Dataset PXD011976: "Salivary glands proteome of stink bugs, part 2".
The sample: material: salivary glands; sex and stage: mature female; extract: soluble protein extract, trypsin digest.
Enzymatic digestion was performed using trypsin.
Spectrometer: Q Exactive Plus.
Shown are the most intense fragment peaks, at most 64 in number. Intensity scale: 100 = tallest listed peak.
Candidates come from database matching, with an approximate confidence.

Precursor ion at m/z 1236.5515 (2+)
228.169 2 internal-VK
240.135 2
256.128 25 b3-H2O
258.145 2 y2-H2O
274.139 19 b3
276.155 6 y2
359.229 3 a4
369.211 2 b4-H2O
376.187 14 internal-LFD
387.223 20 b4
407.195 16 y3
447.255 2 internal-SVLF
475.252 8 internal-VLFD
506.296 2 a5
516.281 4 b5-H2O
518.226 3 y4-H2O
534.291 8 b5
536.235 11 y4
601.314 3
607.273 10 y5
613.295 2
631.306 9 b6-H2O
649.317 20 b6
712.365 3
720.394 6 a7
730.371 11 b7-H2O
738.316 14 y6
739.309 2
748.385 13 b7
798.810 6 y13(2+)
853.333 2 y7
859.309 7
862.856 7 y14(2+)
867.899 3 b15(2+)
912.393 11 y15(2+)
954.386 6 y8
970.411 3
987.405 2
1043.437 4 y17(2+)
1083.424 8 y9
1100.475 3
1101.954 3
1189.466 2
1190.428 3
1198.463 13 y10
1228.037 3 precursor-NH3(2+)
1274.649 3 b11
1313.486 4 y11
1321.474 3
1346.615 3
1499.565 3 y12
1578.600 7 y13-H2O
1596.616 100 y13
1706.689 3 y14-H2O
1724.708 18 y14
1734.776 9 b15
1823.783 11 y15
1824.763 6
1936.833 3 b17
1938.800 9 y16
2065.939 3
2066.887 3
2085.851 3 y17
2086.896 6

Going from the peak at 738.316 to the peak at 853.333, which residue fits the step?
The two peaks differ by 115.017; this matches aspartate (D), residue mass 115.027.

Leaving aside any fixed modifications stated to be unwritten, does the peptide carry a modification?
Nope.

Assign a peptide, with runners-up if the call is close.
- SSVLFDVKPWDDETDMAEMEK (0.99)